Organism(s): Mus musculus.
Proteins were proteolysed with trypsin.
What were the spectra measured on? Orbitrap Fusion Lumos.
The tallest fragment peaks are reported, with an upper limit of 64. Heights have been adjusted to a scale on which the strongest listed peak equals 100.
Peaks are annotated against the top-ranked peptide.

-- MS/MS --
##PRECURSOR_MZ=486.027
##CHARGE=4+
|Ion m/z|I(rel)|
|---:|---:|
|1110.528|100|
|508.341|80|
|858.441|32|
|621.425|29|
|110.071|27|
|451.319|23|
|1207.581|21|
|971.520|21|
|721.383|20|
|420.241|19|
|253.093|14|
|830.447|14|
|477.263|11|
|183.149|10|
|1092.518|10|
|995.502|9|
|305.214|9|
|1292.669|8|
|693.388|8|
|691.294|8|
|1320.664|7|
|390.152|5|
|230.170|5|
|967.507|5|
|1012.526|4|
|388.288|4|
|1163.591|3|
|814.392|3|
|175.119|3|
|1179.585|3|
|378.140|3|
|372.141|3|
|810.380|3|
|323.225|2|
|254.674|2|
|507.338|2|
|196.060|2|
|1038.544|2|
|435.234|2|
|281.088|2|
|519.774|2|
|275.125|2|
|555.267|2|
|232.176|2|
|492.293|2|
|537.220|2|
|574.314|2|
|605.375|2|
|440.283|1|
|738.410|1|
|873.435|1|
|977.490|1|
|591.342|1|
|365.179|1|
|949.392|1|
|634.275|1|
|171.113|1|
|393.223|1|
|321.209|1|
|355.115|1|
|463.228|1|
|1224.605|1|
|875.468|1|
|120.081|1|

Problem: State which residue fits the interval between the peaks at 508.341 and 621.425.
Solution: The separation is 113.084, consistent with leucine or isoleucine (L/I) at residue mass 113.084.

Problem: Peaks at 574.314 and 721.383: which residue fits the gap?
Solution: The spacing comes out at 147.069. That corresponds to phenylalanine (F), residue mass 147.068.

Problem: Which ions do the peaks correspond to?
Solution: 451.32 [y1], 508.34 [y2], 254.67 [y2++], 621.43 [y3], 420.24 [b1], 477.26 [b2], 574.31 [b3], 721.38 [b4], 858.44 [b5], 995.50 [b6], 1110.53 [b7], 1207.58 [b8], 1320.66 [b9], 977.49 [b6-H2O], 1092.52 [b7-H2O], 693.39 [a4], 830.45 [a5], 967.51 [a6], 1179.59 [a8], 1292.67 [a9], 171.11 [int(LG)], 253.09 [int(HD)], 275.13 [int(HH)], 390.15 [int(HHD)], 463.23 [int(HDPI)], 537.22 [int(FHHD)], 634.28 [int(PFHHD)], 110.07 [immonium H], 120.08 [immonium F], 305.21 [whole tag]

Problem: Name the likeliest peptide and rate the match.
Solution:
1) [TMTpro]-DGPFHHDPILGK[TMTpro] 0.99

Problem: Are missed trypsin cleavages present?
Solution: Zero.